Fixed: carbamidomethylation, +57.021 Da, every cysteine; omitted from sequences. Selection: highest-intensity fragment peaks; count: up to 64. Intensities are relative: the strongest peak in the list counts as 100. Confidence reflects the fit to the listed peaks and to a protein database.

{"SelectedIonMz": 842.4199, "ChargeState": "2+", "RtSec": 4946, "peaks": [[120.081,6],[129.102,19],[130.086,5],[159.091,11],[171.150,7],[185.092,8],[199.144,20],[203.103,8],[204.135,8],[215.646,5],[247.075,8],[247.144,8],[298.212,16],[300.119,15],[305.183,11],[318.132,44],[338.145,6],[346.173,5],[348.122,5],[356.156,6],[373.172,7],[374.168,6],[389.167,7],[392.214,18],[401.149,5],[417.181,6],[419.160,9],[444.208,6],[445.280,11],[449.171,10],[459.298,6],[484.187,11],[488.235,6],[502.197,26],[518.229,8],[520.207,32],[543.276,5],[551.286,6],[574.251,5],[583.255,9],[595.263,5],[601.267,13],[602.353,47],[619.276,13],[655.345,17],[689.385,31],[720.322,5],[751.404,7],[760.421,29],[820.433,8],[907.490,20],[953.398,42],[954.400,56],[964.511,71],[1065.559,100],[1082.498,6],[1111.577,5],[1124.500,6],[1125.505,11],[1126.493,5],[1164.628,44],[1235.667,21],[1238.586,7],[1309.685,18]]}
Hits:
- TTDMAVTGFASPLSTGK, confident
Formula: C72H118N18O26S | Precursor mass error: +4.0 ppm | Cleavages seen: 13 of 16 | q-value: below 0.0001 | Protein match: Collagen alpha-1(XV) chain (Col15a1, O35206) | Organism: Mus musculus | Observed mass: 1682.825 Da
Matched peaks:
- immonium F, 120.081
- y(1)-H2O, 129.102
- y(1)-NH3, 130.086
- b(2)-H2O, 185.092
- b(2), 203.103
- y(2), 204.135
- internal-DM, 247.075
- b(3)-H2O, 300.119
- y(3), 305.183
- b(3), 318.132
- internal-TDM, 348.122
- y(4), 392.214
- internal-DMAV, 417.181
- internal-TDMA, 419.160
- b(4), 449.171
- b(5)-H2O, 502.197
- b(5), 520.207
- b(6)-H2O, 601.267
- y(6), 602.353
- b(6), 619.276
- y(7), 689.385
- b(7), 720.322
- y(8), 760.421
- y(9), 907.490
- y(10), 964.511
- y(11), 1065.559
- y(12), 1164.628
- y(13), 1235.667
Further peaks fit a co-eluting peptide: STGGAPTFNVTVTMTAK, 2+, precursor 841.93. Ions: b(5) 374.168, y(5) 551.286, y(7) 751.404, y(10) 1111.577, y(12) 1309.685

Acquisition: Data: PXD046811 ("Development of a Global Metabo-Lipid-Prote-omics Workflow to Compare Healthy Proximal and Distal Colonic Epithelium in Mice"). Source organism: Mus musculus. The enzyme used for digestion was trypsin. The mass spectrometer used was Q Exactive HF-X, with HCD as the fragmentation method.